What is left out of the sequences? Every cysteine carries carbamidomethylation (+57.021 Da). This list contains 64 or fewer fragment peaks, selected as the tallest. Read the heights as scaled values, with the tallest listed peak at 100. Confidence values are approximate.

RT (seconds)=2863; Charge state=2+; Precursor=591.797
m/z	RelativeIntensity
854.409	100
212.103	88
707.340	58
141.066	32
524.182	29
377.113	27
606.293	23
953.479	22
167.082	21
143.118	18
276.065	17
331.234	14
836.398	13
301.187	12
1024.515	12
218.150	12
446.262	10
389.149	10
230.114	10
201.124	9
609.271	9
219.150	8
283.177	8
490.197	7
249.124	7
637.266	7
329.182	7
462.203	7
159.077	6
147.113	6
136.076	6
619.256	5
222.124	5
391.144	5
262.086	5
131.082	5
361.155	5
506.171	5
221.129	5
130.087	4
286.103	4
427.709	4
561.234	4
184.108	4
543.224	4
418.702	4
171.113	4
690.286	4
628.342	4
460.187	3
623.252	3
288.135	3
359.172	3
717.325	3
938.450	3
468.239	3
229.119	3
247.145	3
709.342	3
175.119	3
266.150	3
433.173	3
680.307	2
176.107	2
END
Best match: GTAVFTCDIAK 0.99
Modifications: only the fixed ones
Chemical formula: C51H83N13O17S
Bonds covered: 9 of 10
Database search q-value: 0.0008
Protein match: Titin (Ttn, A2ASS6)
Species: Mus musculus
Order not shown by the fragments: G1-T2
What each peak is: 130.087 is y1-NH3+; 131.082 is a2+; 141.066 is b2-H2O+; 143.118 is int. AV-CO; 147.113 is y1+; 159.077 is b2+; 171.113 is int. AV; 201.124 is y2-NH3+; 212.103 is b3-H2O+; 218.150 is y2+; 219.150 is int. VF-CO; 221.129 is int. FT-CO; 229.119 is int. DI; 230.114 is b3+; 247.145 is int. VF; 249.124 is int. FT; 262.086 is int. TC; 276.065 is int. CD; 301.187 is a4+; 329.182 is b4+; 331.234 is y3+; 377.113 is int. TCD; 389.149 is int. CDI; 418.702 is y7-H2O++; 427.709 is y7++; 446.262 is y4+; 460.187 is int. CDIA; 468.239 is y8-H2O++; 490.197 is int. TCDI; 524.182 is int. FTCD; 606.293 is y5+; 707.340 is y6+; 836.398 is y7-H2O+; 854.409 is y7+; 953.479 is y8+; 1024.515 is y9+

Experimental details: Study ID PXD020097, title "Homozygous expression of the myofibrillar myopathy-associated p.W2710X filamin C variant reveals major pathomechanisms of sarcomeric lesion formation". Sample organism: Mus musculus. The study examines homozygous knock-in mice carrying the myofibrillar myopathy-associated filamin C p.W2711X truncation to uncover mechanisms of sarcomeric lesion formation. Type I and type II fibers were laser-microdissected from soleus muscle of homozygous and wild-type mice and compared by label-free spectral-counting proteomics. The sample: material: soleus muscle fiber sarcoplasm, laser-microdissected; extract: tryptic digest. The enzyme used for digestion was trypsin. Data were collected on Q Exactive.